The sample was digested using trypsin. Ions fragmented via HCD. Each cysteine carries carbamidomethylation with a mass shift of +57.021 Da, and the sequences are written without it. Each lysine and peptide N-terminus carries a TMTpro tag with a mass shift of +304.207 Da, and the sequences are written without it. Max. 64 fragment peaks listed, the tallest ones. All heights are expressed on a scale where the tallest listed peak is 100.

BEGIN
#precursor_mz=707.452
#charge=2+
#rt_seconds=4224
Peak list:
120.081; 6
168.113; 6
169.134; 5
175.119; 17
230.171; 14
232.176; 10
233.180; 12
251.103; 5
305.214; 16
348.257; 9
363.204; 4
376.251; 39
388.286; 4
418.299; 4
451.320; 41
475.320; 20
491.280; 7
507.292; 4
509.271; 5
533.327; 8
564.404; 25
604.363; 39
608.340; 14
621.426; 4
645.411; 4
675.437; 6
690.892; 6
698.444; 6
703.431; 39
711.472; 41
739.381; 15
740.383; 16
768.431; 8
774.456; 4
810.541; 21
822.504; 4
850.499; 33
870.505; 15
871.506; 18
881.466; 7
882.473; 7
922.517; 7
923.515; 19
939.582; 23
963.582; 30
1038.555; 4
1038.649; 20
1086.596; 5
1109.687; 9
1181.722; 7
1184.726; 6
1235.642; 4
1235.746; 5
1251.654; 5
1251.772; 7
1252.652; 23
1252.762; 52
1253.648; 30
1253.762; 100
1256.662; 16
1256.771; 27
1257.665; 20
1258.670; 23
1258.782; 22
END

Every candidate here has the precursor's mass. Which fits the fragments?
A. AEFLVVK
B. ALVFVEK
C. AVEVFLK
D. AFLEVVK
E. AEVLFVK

Answer: C
Match counts for b and y ions: 4 for A, 4 for B, 12 for C, 4 for D and 6 for E.

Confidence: firm, 99%
Ion assignments: 711.472 y3, 451.320 y1, 703.431 b4, 604.363 b3, 376.251 b1, 850.499 b5, 963.582 b6, 564.404 y2, 939.582 y5, 810.541 y4, 1038.649 y6, 475.320 b2, 305.214 whole tag, 348.257 a1, 675.437 a4, 120.081 imm(F), 698.444 parent-H2O++, 822.504 a5